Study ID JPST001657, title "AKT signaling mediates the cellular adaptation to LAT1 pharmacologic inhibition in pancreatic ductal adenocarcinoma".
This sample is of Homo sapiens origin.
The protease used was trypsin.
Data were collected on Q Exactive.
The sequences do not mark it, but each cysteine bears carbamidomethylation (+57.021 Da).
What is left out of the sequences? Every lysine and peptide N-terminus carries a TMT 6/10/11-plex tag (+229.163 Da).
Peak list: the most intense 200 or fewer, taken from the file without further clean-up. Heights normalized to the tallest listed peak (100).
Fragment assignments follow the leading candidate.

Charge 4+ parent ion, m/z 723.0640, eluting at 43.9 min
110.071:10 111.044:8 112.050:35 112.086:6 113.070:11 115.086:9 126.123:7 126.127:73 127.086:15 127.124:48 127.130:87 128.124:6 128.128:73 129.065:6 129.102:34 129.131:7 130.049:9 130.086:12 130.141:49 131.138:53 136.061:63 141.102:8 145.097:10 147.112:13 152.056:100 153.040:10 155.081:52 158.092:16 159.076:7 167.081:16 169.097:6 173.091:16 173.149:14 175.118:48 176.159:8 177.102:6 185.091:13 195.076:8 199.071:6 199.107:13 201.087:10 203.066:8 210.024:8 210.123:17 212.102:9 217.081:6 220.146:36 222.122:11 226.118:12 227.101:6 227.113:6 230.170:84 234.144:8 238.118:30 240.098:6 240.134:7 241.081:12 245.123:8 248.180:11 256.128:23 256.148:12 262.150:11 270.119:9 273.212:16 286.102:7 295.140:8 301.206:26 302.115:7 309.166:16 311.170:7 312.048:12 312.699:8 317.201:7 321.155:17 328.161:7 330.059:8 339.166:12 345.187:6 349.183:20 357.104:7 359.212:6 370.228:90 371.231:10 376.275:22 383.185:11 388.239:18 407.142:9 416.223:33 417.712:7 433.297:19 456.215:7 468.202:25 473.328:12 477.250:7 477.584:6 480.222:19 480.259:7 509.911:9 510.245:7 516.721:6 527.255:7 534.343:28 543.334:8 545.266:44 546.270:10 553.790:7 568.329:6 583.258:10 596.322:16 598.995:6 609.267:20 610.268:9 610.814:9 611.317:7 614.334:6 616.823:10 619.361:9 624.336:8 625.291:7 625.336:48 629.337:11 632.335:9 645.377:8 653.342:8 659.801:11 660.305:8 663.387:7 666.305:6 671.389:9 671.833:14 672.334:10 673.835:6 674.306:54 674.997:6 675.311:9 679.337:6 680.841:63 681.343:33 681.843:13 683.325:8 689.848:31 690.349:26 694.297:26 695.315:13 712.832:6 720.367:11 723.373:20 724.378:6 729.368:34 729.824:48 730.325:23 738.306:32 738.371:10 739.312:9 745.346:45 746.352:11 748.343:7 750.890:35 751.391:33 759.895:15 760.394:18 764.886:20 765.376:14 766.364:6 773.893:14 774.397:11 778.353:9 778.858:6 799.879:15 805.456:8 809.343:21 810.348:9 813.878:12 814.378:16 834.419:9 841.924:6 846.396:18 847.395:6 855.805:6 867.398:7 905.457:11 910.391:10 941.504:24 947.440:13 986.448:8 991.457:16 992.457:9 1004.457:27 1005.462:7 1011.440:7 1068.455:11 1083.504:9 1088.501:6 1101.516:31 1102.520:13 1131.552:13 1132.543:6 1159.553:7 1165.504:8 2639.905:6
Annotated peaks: y1 175.118; y2 262.150; y4 480.222; y5 609.267; y6 738.306; y7 809.343; y8 910.391; y9 1011.440; y10 1068.455; y11 1165.504; y11++ 583.258; b1 301.206; b2 468.202; b4 694.297; b9++ 659.801; b10++ 695.315; y1-NH3 158.092; y2-NH3 245.123; y3-CH4SO 345.187; y4-CH4SO 416.223; y5-CH4SO 545.266; y6-CH4SO 674.306; y7-CH4SO 745.346; y8-CH4SO 846.396; y9-CH4SO 947.440; y10-CH4SO 1004.457; y11-CH4SO 1101.516; b2-H3PO4 370.228; b4-H3PO4 596.322; b8-H3PO4++ 553.790; b9-H3PO4++ 610.814; b11-H3PO4++ 729.824; b12-H3PO4++ 778.353; b13-H3PO4++ 813.878; a1 273.212; a4 666.305; internal-APG 226.118; internal-PGT-H2O 238.118; internal-PGT 256.128; immonium R-NH3 112.086; cleaved tag 230.170; reporter 126.123; reporter 126.127; reporter 127.124; reporter 127.130; reporter 128.124; reporter 128.128; reporter 129.131; reporter 130.141; reporter 131.138; b2-H3PO4 isotope 371.231; y5-CH4SO isotope 546.270; y5 isotope 610.268; b9-H3PO4++ isotope 611.317; b9++ isotope 660.305; y6-CH4SO isotope 675.311; b11-H3PO4++ isotope 730.325; y6 isotope 739.312; y7-CH4SO isotope 746.352; b12-H3PO4++ isotope 778.858; y7 isotope 810.348; b13-H3PO4++ isotope 814.378; y8-CH4SO isotope 847.395; y10-CH4SO isotope 1005.462; y11-CH4SO isotope 1102.520
Rank 1: AS[Phospho]PEPQRENAS[Phospho]PAPGTTAEEAM[Oxidation]SR (good)
Mods: phosphorylation on S2, phosphorylation on S11 and oxidation on M22 | Elemental formula: C108[13C]4H184N33[15N]O49P2S | Calculated monoisotopic mass: 2888.2252 Da | Measured neutral mass: 2888.227 Da